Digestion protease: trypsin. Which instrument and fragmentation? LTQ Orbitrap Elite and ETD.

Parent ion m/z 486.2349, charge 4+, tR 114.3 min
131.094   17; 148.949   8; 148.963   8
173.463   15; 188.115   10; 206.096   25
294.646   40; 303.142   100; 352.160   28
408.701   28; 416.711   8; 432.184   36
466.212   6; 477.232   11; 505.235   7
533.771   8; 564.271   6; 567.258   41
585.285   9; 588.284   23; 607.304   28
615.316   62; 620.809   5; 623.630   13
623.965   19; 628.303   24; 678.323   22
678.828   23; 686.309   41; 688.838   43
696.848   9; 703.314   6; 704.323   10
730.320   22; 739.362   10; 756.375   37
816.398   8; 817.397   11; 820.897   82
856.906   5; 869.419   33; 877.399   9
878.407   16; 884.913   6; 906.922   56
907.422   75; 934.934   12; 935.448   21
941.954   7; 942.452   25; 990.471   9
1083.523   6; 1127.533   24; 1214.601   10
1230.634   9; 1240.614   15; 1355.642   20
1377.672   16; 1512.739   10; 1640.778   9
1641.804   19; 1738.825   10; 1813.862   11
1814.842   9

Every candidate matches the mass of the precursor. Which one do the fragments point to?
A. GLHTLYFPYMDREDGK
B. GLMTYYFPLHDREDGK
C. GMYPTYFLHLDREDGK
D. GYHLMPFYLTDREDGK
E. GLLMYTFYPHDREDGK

Answer: C

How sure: 99%
Matched peaks: 303.142 -> z3, 820.897 -> c13^2+, 907.422 -> c15^2+ M+1, 906.922 -> c15^2+, 688.838 -> z11^2+, 567.258 -> c5, 294.646 -> z5^2+, 756.375 -> c12^2+, 432.184 -> z4, 869.419 -> z14^2+, 607.304 -> z10^2+, 408.701 -> z7^2+, 352.160 -> z6^2+, 206.096 -> c2, 1127.533 -> c9, 588.284 -> z5, 678.828 -> c11^2+ M+1, 730.320 -> c6, 678.323 -> c11^2+, 1355.642 -> c11, 623.965 -> z15^3+ M+1, 131.094 -> z1, 878.407 -> c14^2+, 1377.672 -> z11+H, 1240.614 -> c10, 623.630 -> z15^3+, 934.934 -> z15^2+, 477.232 -> z8^2+, 188.115 -> z2, 704.323 -> z6+H, 739.362 -> z12^2+, 1640.778 -> c13, 990.471 -> c8, 533.771 -> z9^2+, 816.398 -> z7, 564.271 -> c9^2+, 466.212 -> c4, 703.314 -> z6, 620.809 -> c10^2+